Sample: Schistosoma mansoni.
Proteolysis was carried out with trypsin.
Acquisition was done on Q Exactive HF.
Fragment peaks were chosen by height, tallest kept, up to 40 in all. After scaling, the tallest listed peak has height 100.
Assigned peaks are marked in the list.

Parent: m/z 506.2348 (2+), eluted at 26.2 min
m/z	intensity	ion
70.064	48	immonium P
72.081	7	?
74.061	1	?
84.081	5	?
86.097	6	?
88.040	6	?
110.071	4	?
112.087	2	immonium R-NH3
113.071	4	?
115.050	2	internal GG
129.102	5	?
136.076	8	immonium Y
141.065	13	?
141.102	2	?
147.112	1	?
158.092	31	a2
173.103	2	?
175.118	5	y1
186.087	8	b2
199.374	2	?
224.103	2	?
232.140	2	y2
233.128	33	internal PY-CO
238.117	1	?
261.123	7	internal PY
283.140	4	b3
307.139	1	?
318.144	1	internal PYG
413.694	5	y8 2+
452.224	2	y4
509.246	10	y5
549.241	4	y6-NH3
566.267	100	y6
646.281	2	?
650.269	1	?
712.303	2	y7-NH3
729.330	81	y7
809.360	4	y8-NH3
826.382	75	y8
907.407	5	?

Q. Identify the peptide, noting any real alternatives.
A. NAPYGGGYGR - 0.99

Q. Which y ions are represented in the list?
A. y1, y2, y4, y5, y6, y7 and y8.

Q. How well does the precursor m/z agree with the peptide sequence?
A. Using the theoretical m/z of 506.2358, one obtains an error of -1.9 ppm.

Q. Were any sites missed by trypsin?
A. Missed sites: 0.

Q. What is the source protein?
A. Putative heterogeneous nuclear ribonucleoprotein (A0A3Q0KG14), residues 305 to 314 (shared; other genes: 1).